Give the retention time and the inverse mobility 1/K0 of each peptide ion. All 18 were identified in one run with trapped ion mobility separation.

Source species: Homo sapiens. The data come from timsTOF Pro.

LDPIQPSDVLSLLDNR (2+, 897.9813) RT 98.4 min; 1/K0 = 1.149
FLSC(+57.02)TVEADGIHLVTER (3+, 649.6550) RT 42.9 min; 1/K0 = 0.867
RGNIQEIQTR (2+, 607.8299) RT 18.1 min; 1/K0 = 0.907
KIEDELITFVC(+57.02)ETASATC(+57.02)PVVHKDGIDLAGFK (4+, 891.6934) RT 96.6 min; 1/K0 = 1.069
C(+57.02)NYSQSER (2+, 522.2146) RT 1.5 min; 1/K0 = 0.841
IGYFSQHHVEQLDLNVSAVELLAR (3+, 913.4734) RT 81.1 min; 1/K0 = 1.061
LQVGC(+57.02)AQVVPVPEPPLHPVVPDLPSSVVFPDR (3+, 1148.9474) RT 96.8 min; 1/K0 = 1.139
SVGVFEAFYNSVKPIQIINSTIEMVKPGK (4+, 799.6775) RT 105.3 min; 1/K0 = 1.040
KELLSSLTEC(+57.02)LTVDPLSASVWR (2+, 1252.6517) RT 96.3 min; 1/K0 = 1.329
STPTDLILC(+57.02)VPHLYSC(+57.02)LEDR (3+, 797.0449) RT 89.4 min; 1/K0 = 0.953
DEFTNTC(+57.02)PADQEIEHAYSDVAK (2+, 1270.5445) RT 63.6 min; 1/K0 = 1.299
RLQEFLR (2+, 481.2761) RT 31.5 min; 1/K0 = 0.858
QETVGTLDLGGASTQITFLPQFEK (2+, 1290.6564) RT 93.1 min; 1/K0 = 1.351
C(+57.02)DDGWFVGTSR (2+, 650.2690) RT 51.1 min; 1/K0 = 0.922
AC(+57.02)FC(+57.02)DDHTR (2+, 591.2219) RT 14.3 min; 1/K0 = 0.900
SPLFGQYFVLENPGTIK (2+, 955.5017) RT 88.0 min; 1/K0 = 1.195
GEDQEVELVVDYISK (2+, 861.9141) RT 84.4 min; 1/K0 = 1.081
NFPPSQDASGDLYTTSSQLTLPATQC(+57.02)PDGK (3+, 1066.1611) RT 71.9 min; 1/K0 = 1.124